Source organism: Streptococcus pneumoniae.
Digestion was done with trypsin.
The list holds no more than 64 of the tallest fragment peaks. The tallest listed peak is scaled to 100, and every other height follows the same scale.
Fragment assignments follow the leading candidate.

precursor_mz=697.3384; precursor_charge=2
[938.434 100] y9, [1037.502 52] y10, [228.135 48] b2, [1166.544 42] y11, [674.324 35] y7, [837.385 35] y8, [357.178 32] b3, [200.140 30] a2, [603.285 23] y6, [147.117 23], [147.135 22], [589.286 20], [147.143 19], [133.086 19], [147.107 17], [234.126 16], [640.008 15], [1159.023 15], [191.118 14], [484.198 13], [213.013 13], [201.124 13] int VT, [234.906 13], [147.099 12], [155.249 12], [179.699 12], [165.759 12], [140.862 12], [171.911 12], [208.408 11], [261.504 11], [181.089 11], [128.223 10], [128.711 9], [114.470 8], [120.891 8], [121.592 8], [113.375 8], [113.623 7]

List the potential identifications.
NLEVTYAGEGQGR
Estimated probability: 0.99

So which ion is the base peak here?
The ion y9 gives the peak at m/z 938.434; it corresponds to the last 9 residues (TYAGEGQGR), charge 1+.

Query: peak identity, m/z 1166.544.
m/z 1166.544 = y11; the last 11 residues (EVTYAGEGQGR), charge 1+.

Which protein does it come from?
Cell wall-associated serine protease PrtA (prtA, A0A2U3RYK0), residues 1257 to 1269 (not unique: other genes encoding it, 9).

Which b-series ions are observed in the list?
b2 and b3.